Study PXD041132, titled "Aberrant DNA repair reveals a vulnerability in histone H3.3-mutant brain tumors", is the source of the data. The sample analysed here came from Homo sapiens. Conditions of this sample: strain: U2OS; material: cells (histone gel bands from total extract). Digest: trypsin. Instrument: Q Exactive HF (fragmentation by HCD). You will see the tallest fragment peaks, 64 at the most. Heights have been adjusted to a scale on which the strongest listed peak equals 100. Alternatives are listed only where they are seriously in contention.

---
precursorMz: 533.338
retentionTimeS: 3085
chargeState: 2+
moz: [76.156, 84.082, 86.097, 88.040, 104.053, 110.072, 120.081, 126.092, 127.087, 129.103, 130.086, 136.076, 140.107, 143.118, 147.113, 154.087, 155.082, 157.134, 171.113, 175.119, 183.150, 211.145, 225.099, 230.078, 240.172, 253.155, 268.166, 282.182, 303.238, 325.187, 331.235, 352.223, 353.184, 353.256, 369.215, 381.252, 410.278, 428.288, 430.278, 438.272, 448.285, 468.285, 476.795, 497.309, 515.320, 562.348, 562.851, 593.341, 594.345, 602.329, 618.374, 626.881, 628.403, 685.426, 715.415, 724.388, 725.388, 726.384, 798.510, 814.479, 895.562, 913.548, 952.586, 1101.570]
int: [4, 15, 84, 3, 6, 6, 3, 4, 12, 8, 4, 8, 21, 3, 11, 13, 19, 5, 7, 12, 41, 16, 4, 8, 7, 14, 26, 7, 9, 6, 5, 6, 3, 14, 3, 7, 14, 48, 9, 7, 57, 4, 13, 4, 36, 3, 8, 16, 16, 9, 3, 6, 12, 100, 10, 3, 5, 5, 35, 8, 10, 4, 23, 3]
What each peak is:
147.113: y(1) +K
331.235: y(2) +K[+56.0262]
428.288: y(3) +P
515.320: y(4) +S
628.403: y(5) +L
685.426: y(6) +G
798.510: y(7) +L
895.562: y(8) +P
448.285: y(8)^2
952.586: y(9) +G
476.795: y(9)^2
171.113: b(2) +IG
268.166: b(3) +P
381.252: b(4) +L
438.272: b(5) +G
129.103: y(1)-H2O
130.086: y(1)-NH3
410.278: y(3)-H2O
497.309: y(4)-H2O
468.285: y(9)-NH3^2
143.118: a(2)
240.172: a(3)
353.256: a(4)
127.087: internal GP-CO
155.082: internal GP
183.150: internal PL-CO
211.145: internal PL
282.182: internal PK[+56.0262]
325.187: internal GPLG
369.215: internal SPK[+56.0262]
84.082: imm(K-NH3)
86.097: imm(L/I)
Likeliest peptide: IGPLGLSPK[+56.0262]K
Assignment confidence: strong
Next best: none found
Mods: propionylation on K9 | Calculated monoisotopic mass: 1064.6594 Da | Bonds covered: 9 of 9 | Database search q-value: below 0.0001 | Source protein: Large ribosomal subunit protein uL11 (RPL12, P30050) | Protein positions: 32-41 | Species: Homo sapiens | Neutral mass: 1064.661 Da